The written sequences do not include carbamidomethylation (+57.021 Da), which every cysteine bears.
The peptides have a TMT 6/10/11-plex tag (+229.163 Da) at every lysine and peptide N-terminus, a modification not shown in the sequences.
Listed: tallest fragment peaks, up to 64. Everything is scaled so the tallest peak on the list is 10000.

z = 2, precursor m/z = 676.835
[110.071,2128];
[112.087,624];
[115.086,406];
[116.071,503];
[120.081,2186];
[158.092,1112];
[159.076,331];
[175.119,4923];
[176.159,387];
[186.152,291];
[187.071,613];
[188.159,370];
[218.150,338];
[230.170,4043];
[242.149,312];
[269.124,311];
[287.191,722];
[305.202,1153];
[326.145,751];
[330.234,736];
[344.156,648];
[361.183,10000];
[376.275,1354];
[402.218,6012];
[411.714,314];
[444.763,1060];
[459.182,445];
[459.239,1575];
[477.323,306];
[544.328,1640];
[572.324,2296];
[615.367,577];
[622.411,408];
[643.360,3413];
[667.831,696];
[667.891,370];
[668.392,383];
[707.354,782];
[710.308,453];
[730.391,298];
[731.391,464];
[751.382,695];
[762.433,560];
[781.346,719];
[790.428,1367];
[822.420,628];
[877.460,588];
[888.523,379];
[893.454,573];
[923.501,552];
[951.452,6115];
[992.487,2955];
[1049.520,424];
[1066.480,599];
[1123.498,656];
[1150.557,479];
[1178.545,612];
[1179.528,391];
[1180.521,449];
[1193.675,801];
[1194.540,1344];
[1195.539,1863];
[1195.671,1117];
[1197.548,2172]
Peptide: GN(+0.98)GIAFSDGER
Estimated confidence: 99%
Modified residues: deamidation on N2 | Formula: C54[13C]4H90N15[15N]O21 | Calculated mass: 1351.6571 Da | Matched intensity: 69% | Protein: Cytochrome P450 2F2 (Cyp2f2, P33267) | Protein positions: 110-120 | Protein's organism: Mus musculus | Measured neutral mass: 1351.655 Da | Order taken from the database: G9-E10
Identified fragments:
y3: 361.183
y9: 951.452
b2: 402.218
y1: 175.119
tag ion: 230.170
b5: 643.360
b8: 992.487
b4: 572.324
imm(F): 120.081
a4: 544.328
b3: 459.239
b6: 790.428
y1-NH3: 158.092
b1: 287.191
y7: 781.346
parent-H2O++: 667.831
y3-NH3: 344.156
imm(R-NH3): 112.087
int GE: 187.071
b10: 1178.545
y10: 1066.480
b7: 877.460
a5: 615.367
a6: 762.433
a10: 1150.557
y6: 710.308
y4-NH3: 459.182
int GE-CO: 159.076
int GIA: 242.149

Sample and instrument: The sample is from Mus musculus. Recorded for this sample: strain: C57BL/6N; sex: male and female mixed in TMT set. enzyme=trypsin. These are HCD spectra acquired on Orbitrap Exploris 240.